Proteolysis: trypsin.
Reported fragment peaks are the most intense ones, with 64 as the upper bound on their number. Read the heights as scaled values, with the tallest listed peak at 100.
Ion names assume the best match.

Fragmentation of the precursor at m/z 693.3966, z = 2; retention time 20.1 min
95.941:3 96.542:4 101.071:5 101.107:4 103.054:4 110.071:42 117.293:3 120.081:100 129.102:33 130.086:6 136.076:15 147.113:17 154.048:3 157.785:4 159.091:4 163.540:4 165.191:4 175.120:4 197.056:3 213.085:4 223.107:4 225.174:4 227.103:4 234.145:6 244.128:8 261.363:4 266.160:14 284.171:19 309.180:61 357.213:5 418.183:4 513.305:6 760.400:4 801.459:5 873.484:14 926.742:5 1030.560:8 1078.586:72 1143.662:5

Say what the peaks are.
147.113 → y1
284.171 → y2
760.400 → y6
873.484 → y7
244.128 → b2
357.213 → b3
513.305 → b5
129.102 → y1-H2O
130.086 → y1-NH3
266.160 → y2-H2O
227.103 → b2-NH3
101.107 → a1
110.071 → imm H
136.076 → imm Y

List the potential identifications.
KDIGVLVDYVHK 99%

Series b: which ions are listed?
b2, b3 and b5.

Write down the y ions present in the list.
y1, y2, y6 and y7.

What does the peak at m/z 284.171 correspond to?
The ion at m/z 284.171 is y2, corresponding to the last 2 residues (HK), charge 1+.